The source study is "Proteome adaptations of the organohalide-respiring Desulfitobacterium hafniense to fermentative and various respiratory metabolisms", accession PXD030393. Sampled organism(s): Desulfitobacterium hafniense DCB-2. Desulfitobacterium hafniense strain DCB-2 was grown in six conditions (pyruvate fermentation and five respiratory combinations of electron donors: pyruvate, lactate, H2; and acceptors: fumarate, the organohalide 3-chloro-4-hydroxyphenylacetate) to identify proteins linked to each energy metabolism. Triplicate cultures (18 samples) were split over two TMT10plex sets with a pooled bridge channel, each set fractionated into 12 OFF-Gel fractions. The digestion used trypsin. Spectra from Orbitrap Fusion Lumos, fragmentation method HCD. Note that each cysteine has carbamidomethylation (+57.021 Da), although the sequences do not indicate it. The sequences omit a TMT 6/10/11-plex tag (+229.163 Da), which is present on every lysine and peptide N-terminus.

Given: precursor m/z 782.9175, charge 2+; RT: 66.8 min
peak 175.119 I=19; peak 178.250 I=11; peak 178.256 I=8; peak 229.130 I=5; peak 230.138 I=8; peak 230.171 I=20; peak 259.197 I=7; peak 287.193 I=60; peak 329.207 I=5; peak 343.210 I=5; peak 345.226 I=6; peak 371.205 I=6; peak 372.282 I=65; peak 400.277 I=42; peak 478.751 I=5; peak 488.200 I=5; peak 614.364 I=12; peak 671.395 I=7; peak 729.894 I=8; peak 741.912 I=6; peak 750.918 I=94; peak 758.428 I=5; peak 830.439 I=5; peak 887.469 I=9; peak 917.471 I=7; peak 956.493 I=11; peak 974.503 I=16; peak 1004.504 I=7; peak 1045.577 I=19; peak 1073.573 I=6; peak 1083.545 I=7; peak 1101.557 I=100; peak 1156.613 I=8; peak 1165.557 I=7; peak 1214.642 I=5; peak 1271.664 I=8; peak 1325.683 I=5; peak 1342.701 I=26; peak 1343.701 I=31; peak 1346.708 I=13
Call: GIPSSSESVM(+15.99)VAR
Conf.: 0.99
PTMs: oxidation on M10
Chemical formula: C62[13C]4H114N17[15N]O23S
Matched intensity: 78%
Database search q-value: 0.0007
From protein: Dihydroorotase (pyrC, B8FT12)
Assigned peaks:
- y1, 175.12
- y3, 345.23
- y11, 1165.56
- b1, 287.19
- b2, 400.28
- b5, 671.40
- b6, 758.43
- b7, 887.47
- b8, 974.50
- b9, 1073.57
- y2-NH3, 229.13
- y6-CH4SO, 614.36
- y8-CH4SO, 830.44
- y9-CH4SO, 917.47
- y10-CH4SO, 1004.50
- y11-CH4SO, 1101.56
- y12-CH4SO, 1214.64
- b8-H2O, 956.49
- b10-CH4SO, 1156.61
- a1, 259.20
- a2, 372.28
- a9, 1045.58
- precursor-CH4SO²⁺, 750.92
- int(PSSSE), 488.20
- tag ion, 230.17